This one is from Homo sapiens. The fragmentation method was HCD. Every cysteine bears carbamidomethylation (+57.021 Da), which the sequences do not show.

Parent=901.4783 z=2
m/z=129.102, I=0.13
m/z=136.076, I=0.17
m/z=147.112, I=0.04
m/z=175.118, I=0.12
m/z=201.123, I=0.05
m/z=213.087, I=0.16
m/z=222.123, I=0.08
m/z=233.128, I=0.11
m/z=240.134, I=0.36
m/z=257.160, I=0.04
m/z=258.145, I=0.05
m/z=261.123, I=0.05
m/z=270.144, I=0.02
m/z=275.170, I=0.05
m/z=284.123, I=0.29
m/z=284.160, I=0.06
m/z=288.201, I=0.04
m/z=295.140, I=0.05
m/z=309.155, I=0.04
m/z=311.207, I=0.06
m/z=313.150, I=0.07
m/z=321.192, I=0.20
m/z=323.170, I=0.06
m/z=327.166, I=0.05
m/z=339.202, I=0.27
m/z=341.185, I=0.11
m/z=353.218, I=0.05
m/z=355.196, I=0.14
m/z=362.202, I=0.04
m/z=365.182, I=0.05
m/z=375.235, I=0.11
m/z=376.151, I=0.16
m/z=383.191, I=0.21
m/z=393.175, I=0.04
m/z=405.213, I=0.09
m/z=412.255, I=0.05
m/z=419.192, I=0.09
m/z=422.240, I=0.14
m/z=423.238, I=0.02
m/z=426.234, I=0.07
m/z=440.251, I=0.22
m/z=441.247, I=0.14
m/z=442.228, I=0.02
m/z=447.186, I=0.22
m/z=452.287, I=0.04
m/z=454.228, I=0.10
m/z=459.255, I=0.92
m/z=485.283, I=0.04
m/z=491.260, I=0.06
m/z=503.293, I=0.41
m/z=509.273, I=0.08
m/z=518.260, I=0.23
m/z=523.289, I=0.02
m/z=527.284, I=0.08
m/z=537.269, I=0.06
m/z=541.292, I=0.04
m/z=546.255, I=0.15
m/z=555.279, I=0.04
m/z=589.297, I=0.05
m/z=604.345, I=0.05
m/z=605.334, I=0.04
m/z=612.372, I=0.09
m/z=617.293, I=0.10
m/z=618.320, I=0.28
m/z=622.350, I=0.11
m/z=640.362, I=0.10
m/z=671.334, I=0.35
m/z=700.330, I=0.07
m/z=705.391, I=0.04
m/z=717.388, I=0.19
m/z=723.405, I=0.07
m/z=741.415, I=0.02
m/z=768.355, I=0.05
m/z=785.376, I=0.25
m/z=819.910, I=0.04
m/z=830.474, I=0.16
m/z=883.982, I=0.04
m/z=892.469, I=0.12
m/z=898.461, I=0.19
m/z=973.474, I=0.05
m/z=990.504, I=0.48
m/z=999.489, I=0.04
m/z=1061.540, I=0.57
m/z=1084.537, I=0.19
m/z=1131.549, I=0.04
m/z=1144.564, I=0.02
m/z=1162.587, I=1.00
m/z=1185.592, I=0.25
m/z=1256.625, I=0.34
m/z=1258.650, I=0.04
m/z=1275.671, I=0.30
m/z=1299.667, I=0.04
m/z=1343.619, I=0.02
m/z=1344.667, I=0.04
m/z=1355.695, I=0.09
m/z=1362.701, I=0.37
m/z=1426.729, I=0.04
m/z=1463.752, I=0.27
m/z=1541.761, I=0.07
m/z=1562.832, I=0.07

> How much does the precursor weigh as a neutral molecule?
First m/z − 1.00728, then × 2: 1800.942 Da.

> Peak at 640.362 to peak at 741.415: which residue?
Observed 101.053, residue mass 101.048, matched to threonine (T).

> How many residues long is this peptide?
The peptide has 16 residues.

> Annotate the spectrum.
y1 175.118, y2 288.201, y3 375.235, y4 503.293, y5 618.320, y6 717.388, y7 830.474, y8 990.504, y9 1061.540, y10 1162.587, y11 1275.671, y12 1362.701, y13 1463.752, y14 1562.832, b2 240.134, b3 339.202, b4 440.251, b5 527.284, b6 640.362, b7 741.415, b12 1299.667, y4-H2O 485.283, y8-NH3 973.474, y11-NH3 1258.650, b2-H2O 222.123, b3-H2O 321.192, b4-H2O 422.240, b5-H2O 509.273, b6-H2O 622.350, b7-H2O 723.405, a3 311.207, a4 412.255, a6 612.372, parent-H2O++ 892.469, internal-VT 201.123

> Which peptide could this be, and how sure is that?
- [-17.0265]-QKVTSLTACLVDQSLR (0.99)
Looks chimeric with: YPDAVATWLNPDPSQK (2+, m/z 901.44): y1 147.112, b2 261.123, y2 275.170, y3 362.202, b3 376.151, b4 447.186, y4 459.255, b5 546.255, b6 617.293, y6 671.334, y7 785.376, y8 898.461, y9 1084.537, b10 1131.549, y10 1185.592, y11 1256.625, b12 1343.619, y12 1355.695, y13 1426.729, y14 1541.761